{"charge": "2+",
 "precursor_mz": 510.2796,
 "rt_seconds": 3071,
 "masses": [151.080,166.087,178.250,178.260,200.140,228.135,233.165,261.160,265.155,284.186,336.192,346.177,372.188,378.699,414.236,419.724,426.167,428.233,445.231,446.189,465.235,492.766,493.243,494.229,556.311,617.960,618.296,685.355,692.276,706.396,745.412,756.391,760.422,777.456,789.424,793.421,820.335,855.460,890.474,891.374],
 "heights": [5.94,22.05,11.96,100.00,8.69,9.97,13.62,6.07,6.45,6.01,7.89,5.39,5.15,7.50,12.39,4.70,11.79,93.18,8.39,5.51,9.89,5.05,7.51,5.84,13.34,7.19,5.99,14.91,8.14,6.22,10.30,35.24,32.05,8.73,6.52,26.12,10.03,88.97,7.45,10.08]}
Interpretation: NEKALEAVF-(amid), 0.99
Monoisotopic mass: 1018.5447 Da
Precursor error: -0.1 ppm
Intensity explained: 39%
Protein match: RNA-binding motif protein, X chromosome (RBMX, P38159)
Order not shown by the fragments: N1-K3, A4-L5
Fragment assignments:
372.19  b3
378.70  b7^2
419.72  b8-NH3^2
428.23  b8^2
556.31  b5
685.36  b6
756.39  b7
855.46  b8

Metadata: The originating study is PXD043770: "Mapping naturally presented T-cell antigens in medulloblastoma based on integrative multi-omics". Sample: Homo sapiens. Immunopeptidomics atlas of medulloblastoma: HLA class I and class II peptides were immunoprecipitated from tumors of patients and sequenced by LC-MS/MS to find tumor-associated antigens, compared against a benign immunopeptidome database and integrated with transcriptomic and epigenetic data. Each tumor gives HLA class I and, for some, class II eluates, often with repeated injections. Conditions of this sample: material: brain tumor tissue; clinical group: medulloblastoma; extract: HLA class I immunoprecipitation (W6/32). The experiment did not involve protease digestion of the sample. Peptides were fragmented with CID and the spectra were recorded on Orbitrap Fusion Lumos.